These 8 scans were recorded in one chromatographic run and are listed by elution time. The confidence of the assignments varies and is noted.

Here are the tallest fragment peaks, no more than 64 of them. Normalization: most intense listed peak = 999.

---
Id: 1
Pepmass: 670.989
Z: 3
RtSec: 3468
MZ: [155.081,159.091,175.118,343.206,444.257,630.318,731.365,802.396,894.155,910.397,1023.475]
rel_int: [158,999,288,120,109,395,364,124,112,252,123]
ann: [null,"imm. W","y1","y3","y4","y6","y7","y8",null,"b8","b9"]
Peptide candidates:
1) TDQHLAEDLWATGETPAR | probable
Intensity explained: 91%
Bond coverage: 8 of 17
Measured neutral mass: 2009.945 Da

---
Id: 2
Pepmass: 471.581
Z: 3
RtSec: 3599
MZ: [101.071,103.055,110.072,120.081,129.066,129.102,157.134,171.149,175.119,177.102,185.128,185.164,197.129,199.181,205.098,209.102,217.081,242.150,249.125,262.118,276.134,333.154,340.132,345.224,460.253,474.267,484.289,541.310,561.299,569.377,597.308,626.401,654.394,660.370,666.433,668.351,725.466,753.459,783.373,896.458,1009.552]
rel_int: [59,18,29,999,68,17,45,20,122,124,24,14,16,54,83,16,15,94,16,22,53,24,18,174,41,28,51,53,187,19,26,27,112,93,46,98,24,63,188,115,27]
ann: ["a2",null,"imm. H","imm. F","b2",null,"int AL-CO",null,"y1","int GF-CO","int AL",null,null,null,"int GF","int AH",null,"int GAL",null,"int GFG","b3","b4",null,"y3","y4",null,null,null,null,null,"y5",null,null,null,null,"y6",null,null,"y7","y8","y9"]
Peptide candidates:
1) AGFGALLDAHDGIR | secure
Intensity explained: 73%
Bond coverage: 11 of 13
Measured neutral mass: 1411.721 Da

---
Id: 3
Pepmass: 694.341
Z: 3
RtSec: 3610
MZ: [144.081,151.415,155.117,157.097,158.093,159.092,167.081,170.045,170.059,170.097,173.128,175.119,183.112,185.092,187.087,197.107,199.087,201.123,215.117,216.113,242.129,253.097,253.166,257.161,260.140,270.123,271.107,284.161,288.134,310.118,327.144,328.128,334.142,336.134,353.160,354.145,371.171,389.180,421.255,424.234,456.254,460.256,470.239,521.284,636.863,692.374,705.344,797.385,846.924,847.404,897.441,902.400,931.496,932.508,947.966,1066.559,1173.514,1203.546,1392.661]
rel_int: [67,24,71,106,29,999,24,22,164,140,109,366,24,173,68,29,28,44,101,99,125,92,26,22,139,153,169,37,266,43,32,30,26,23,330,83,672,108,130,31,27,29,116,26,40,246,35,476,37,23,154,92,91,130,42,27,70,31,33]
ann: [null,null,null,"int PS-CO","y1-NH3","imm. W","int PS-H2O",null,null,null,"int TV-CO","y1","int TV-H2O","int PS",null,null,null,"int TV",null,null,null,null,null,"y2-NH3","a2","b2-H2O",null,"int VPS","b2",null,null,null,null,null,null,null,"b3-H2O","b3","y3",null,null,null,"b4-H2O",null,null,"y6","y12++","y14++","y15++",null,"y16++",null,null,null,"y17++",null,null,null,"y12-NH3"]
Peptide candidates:
1) WTTVPSPYGREDAAEFVR | probable
Intensity explained: 65%
Bond coverage: 8 of 17
Measured neutral mass: 2080.001 Da

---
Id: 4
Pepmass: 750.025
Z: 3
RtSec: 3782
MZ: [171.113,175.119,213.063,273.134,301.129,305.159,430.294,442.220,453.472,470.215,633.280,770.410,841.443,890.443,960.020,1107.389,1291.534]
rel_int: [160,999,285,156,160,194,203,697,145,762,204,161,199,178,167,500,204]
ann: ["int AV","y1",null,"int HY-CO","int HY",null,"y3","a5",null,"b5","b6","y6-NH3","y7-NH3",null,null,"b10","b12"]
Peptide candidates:
1) AGGFHYDDDELAVAELDVRR | probable
Intensity explained: 82%
Bond coverage: 6 of 19
Measured neutral mass: 2247.053 Da

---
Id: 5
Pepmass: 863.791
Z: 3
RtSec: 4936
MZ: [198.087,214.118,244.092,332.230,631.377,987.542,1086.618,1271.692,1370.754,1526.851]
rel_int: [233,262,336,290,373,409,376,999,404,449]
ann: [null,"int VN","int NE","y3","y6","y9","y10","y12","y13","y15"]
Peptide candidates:
1) GIYGTNEGSAIGVVNAVNELGLEKGK | probable
Intensity explained: 94%
Bond coverage: 7 of 25
Measured neutral mass: 2588.351 Da

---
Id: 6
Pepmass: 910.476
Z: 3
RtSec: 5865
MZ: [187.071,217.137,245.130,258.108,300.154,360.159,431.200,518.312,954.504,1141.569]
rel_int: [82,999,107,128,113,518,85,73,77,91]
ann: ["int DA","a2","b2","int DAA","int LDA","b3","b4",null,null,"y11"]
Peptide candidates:
1) MLDAAGGIAWIGLYRPSPEEVASVAR | uncertain
Measured neutral mass: 2728.406 Da

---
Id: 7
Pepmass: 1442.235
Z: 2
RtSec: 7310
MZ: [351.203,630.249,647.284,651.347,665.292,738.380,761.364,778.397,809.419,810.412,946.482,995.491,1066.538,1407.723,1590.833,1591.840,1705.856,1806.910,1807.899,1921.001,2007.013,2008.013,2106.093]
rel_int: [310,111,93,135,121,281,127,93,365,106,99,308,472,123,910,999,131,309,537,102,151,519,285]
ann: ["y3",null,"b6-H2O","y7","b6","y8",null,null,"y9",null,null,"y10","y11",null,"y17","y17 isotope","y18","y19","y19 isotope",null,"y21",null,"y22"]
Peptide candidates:
1) STFNNTIVSITDPSGAVIAWASSGGVGFK | probable
Intensity explained: 81%
Bond coverage: 12 of 28
Measured neutral mass: 2882.455 Da

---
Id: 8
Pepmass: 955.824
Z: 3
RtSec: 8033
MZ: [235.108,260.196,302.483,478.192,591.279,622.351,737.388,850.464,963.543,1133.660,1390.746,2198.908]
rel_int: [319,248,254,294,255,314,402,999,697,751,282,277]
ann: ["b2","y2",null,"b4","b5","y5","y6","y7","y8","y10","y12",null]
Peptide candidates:
1) FSDQIAADVSQELAEQGLILDSFQIK | probable
Intensity explained: 90%
Bond coverage: 10 of 25
Measured neutral mass: 2864.450 Da

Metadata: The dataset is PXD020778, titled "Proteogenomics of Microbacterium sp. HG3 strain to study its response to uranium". The analysed material came from Microbacterium sp. Protein digestion was performed with trypsin. The mass spectrometer used for acquisition was Q Exactive HF.